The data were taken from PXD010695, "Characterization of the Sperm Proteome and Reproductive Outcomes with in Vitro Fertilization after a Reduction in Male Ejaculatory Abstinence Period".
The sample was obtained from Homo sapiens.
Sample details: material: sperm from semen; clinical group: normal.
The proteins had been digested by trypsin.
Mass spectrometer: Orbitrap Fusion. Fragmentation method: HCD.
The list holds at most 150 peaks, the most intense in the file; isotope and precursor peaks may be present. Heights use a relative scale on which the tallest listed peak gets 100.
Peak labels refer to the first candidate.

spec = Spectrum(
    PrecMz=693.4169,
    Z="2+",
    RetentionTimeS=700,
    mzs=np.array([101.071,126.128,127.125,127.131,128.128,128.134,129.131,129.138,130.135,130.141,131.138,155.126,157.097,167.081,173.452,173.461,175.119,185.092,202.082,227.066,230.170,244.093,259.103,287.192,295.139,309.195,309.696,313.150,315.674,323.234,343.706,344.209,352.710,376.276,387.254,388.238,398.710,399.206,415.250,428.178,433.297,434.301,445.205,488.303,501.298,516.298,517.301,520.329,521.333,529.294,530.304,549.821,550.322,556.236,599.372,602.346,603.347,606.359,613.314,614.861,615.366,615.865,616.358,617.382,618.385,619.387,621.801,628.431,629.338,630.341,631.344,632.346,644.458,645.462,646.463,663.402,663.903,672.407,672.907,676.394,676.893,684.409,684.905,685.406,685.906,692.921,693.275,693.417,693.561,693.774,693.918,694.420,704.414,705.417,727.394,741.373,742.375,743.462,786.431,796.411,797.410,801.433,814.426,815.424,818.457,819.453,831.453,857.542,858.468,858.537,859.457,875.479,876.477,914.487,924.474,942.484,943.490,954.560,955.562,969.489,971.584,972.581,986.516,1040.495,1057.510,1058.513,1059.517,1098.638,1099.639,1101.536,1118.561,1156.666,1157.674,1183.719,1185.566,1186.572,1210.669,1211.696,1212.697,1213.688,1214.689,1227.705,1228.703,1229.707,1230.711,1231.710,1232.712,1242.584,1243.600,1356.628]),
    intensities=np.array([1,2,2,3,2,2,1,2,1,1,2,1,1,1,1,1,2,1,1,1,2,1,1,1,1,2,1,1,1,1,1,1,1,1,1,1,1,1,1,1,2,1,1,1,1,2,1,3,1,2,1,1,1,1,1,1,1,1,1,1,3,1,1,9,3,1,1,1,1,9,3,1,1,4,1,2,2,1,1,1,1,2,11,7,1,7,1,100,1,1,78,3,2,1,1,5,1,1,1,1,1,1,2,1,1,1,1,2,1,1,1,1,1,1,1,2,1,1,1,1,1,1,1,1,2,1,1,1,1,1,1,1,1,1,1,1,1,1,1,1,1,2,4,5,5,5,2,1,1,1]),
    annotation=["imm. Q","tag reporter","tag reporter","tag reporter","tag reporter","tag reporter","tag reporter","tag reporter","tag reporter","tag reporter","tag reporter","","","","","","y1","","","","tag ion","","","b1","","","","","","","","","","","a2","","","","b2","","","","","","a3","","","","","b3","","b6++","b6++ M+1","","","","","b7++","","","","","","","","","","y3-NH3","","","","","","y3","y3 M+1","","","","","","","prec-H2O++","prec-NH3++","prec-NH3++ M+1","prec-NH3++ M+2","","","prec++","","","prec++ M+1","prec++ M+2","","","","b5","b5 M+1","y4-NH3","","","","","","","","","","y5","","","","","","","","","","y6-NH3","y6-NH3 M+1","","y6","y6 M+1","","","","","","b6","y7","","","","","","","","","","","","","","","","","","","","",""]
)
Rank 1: [+229.1629]-GQNPDK[+229.1629]LR (prob. 0.99)
PTMs: a TMT 6/10/11-plex tag on the N-terminus and a TMT 6/10/11-plex tag on K6; Molecular formula: C54[13C]8H106N16[15N]2O17; Calculated monoisotopic mass: 1384.8192 Da; Matched intensity: 67%; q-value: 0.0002; Species: Homo sapiens; Order not fixed by the main ion series: P4-D5